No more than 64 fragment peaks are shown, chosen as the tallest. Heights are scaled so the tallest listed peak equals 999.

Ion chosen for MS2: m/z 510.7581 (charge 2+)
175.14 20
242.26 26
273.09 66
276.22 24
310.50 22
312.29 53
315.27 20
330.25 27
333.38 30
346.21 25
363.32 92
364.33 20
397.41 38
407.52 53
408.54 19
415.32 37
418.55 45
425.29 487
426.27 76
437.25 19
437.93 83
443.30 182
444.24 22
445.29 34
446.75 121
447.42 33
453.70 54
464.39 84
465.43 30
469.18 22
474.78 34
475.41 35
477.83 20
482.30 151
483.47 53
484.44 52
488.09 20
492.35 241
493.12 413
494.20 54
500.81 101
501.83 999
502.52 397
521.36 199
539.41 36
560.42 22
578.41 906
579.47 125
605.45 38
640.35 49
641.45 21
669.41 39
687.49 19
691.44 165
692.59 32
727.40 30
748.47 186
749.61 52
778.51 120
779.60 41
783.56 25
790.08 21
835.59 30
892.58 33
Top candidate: GAGSGLGGTSTR, very strong, 99%
Molecular formula: C39H69N15O17
Precursor error: +2.0 ppm
Share of listed intensity explained: 66%
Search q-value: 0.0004
Source protein: Large ribosomal subunit protein uL15 (rplO, Q8A495)
Taxon: Bacteroides thetaiotaomicron
Measured neutral mass: 1019.502 Da
What each peak is: 175.14 = y1 | 276.22 = y2 | 312.29 = b5-18 | 330.25 = b5 | 363.32 = y3 | 364.33 = y3 isotope | 415.32 = a6 | 425.29 = b6-18 | 426.27 = b6-18 isotope | 437.93 = y10-18^2 | 443.30 = b6 | 444.24 = b6 isotope | 446.75 = y10^2 | 464.39 = y4 | 465.43 = y4 isotope | 482.30 = b7-18 or y11^2 | 501.83 = parent-18^2 | 521.36 = y5 | 539.41 = b8-18 | 560.42 = y6-18 | 578.41 = y6 | 579.47 = y6 isotope | 640.35 = b9-18 | 641.45 = b9-18 isotope | 691.44 = y7 | 692.59 = y7 isotope | 727.40 = b10-18 | 748.47 = y8 | 749.61 = y8 isotope | 835.59 = y9 | 892.58 = y10

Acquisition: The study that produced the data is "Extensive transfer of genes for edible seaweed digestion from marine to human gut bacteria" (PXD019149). Sample source (organism): Bacteroides thetaiotaomicron. Recorded for this sample: strain: 3731. The digesting enzyme was trypsin. The instrument was LTQ Orbitrap Classic, and the fragmentation method was CID. Low-resolution MS/MS; allow 0.5 m/z on fragment masses.